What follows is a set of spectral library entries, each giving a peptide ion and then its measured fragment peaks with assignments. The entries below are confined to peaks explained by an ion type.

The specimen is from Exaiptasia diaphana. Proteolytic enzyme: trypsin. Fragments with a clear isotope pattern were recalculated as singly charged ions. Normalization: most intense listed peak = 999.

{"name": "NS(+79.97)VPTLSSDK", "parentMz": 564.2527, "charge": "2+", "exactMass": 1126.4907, "Mz": [147.113, 184.072, 215.139, 282.048, 283.140, 381.116, 436.203, 515.263, 549.289, 601.283, 650.338, 729.376, 747.388, 846.459, 915.477], "abundance": [14, 46, 18, 35, 264, 12, 42, 49, 12, 17, 21, 32, 999, 51, 11], "label": ["y1", "b2-H3PO4", "int TL", "b2", "b3-H3PO4", "b3", "y4", "p-H3PO4++", "y5", "int PTLSSD", "y6", "y7-H2O", "y7", "y8", "y9-H3PO4"]}
Estimated probability: 99%

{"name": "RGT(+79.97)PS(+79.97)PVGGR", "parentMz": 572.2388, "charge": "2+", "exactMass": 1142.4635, "Mz": [175.119, 214.130, 289.162, 297.167, 395.144, 485.283, 561.220, 563.731, 651.357, 749.333, 832.370, 1143.470], "abundance": [24, 120, 51, 519, 212, 263, 168, 25, 581, 220, 77, 999], "label": ["y1", "b2", "y3", "b3-H3PO4", "b3", "y5", "b5-H3PO4", "p-NH3++", "y7-H3PO4", "y7", "y8-H3PO4", "p"]}
Estimated probability: 99%

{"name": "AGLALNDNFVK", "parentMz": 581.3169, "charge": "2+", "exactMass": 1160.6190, "Mz": [129.066, 129.102, 130.086, 143.118, 147.113, 157.134, 171.113, 185.128, 242.150, 246.181, 285.192, 313.187, 355.234, 393.250, 398.276, 425.226, 425.731, 426.272, 491.188, 507.292, 517.289, 536.793, 622.320, 719.336, 736.361, 832.421, 849.446, 899.430, 903.459, 920.482, 1033.567, 1090.582], "abundance": [23, 19, 36, 42, 120, 94, 53, 92, 526, 57, 131, 225, 21, 17, 68, 15, 16, 15, 52, 80, 23, 15, 115, 42, 806, 23, 979, 13, 19, 999, 19, 45], "label": ["b2", "y1-H2O", "y1-NH3", "int GL-CO", "y1", "int LA-CO", "int GL", "int LA", "b3", "y2", "a4", "b4", "int GLAL", "y3", "a5", "y7++", "y7++ 13C", "b5", "int NDNF", "y4", "y9++", "y10-H2O++", "y5", "y6-NH3", "y6", "y7-NH3", "y7", "b9-NH3", "y8-NH3", "y8", "y9", "y10"]}
Estimated probability: 99%